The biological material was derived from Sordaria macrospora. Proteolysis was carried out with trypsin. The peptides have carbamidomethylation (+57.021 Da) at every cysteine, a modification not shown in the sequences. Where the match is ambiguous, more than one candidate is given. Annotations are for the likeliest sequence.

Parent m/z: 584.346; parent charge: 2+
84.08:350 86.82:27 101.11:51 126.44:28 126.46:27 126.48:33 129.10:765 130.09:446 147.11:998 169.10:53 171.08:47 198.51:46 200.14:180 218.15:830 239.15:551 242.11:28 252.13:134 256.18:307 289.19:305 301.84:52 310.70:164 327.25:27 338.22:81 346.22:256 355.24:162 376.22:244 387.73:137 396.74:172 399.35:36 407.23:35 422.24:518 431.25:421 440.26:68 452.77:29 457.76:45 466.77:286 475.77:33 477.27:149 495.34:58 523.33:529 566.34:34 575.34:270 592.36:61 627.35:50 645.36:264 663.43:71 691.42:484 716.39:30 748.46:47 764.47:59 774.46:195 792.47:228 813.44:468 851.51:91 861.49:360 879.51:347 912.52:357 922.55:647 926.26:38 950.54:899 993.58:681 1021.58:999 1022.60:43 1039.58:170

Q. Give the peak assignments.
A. 147.11 y1; 218.15 y2; 289.19 y3; 376.22 y4; 477.27 y5; 645.36 y7; 716.39 y8; 813.44 y9; 407.23 y9(2+); 912.52 y10; 256.18 b2; 355.24 b3; 523.33 b5; 310.70 b6(2+); 691.42 b7; 346.22 b7(2+); 792.47 b8; 396.74 b8(2+); 879.51 b9; 440.26 b9(2+); 950.54 b10; 475.77 b10(2+); 1021.58 b11; 129.10 y1-H2O; 130.09 y1-NH3; 200.14 y2-H2O; 627.35 y7-H2O; 239.15 b2-NH3; 338.22 b3-NH3; 774.46 b8-H2O; 387.73 b8-H2O(2+); 861.49 b9-H2O; 431.25 b9-H2O(2+); 466.77 b10-H2O(2+); 327.25 a3; 495.34 a5; 663.43 a7; 851.51 a9; 922.55 a10; 993.58 a11; 575.34 precursor-H2O(2+); 169.10 PA internal; 84.08 immonium K-NH3; 101.11 immonium K

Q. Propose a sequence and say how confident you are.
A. VRVPAPATSAAK (99%)